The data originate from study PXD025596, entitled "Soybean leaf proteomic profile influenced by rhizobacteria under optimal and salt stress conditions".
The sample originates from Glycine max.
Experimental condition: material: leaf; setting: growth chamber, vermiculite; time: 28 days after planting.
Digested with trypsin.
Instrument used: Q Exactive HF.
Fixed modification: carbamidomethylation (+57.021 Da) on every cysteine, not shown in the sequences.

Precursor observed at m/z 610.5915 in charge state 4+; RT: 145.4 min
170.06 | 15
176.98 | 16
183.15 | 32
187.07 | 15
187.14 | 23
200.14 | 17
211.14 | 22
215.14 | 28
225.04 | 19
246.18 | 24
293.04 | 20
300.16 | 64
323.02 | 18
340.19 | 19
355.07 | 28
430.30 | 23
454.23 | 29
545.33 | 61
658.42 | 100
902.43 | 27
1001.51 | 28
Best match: LTPGHHMQLTVPLENLIDALVK (fairly confident, 90%)
Mods: none
Molecular formula: C110H183N29O31S
Precursor error: +0.5 ppm
Cleavages seen: 6 of 21
Protein match: Glutaredoxin domain-containing protein (LOC100792650, I1JLD1)
Protein positions: 182-203
Measured neutral mass: 2438.337 Da
Peak annotations:
mz,ion
183.15,internal PL-CO
187.07,internal DA
187.14,a2
211.14,internal PL
215.14,b2
246.18,y2
300.16,internal IDA
340.19,internal PLE
430.30,y4
454.23,internal PLEN
545.33,y5
658.42,y6
902.43,b8